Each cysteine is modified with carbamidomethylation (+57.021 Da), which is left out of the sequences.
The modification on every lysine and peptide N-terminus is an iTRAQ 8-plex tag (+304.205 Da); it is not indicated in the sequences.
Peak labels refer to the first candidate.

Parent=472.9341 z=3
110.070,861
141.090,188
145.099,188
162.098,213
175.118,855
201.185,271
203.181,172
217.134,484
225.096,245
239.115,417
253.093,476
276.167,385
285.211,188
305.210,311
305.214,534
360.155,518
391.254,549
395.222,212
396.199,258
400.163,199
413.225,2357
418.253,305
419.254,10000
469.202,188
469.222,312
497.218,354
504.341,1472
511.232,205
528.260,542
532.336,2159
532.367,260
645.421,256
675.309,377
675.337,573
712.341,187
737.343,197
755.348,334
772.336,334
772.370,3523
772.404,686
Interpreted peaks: 419.254 b1, 772.370 y6, 413.225 y3, 532.336 b2, 504.341 a2, 110.070 imm. H, 175.118 y1, 391.254 a1, 528.260 y4, 360.155 internal PFD, 253.093 internal DH, 239.115 internal HT, 276.167 y2, 675.309 y5, 755.348 y6-17, 305.210 tag ion, 396.199 y3-17, 645.421 b3, 225.096 internal DH-28, 511.232 y4-17, 400.163 internal FDH
Candidate: NILPFDHTR (very strong, 99%)
Calculated monoisotopic mass: 1415.7828 Da
Precursor error: -1.6 ppm
Bonds covered: 8 of 8
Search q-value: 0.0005

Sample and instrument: Origin (species): Felis catus. Conditions of this sample: time: 7 days post-infection. Enzyme: trypsin. Spectra from TripleTOF 5600.